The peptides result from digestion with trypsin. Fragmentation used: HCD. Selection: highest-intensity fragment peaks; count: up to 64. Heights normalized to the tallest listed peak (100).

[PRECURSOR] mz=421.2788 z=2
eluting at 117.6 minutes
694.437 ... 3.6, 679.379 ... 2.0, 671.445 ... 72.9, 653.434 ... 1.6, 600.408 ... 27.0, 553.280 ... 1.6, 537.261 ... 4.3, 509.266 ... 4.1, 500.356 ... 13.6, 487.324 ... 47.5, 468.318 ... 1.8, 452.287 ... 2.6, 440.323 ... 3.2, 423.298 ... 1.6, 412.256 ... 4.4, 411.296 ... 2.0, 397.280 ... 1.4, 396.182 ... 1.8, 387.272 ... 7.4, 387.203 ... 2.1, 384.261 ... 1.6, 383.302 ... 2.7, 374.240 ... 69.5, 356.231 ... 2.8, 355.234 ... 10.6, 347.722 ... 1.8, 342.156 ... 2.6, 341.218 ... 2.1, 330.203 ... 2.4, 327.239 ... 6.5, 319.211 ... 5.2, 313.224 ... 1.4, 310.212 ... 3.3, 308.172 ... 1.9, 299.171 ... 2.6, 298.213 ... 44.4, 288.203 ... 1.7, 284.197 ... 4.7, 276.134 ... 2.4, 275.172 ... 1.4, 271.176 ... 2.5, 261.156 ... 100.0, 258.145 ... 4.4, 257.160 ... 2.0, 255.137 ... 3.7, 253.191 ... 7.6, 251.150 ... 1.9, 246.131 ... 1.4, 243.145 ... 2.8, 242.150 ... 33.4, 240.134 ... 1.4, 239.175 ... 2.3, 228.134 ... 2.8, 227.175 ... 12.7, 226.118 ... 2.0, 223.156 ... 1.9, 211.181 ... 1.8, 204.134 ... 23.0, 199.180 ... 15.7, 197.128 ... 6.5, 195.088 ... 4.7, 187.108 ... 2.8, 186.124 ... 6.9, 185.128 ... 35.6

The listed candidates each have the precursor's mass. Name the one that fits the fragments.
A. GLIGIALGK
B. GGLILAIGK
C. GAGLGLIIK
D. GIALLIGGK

Best fit: D
Number of matched b and y ions: 4 for A, 3 for B, 1 for C and 9 for D.

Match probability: 99%
Labelled peaks: {"y3": 261.156, "y7": 671.445, "y4": 374.240, "y5": 487.324, "internal IAL": 298.213, "internal IA": 185.128, "b3": 242.150, "y6": 600.408, "y2": 204.134, "internal LL-28": 199.180, "internal LL": 227.175, "b4": 355.234, "y2-18": 186.124, "a4": 327.239, "internal LIG": 284.197, "a5": 440.323, "y4-18": 356.231, "y2-17": 187.108, "y3-18": 243.145, "internal IGG": 228.134, "internal LIGG": 341.218, "internal IALL": 411.296, "b5": 468.318, "internal LLIG": 397.280}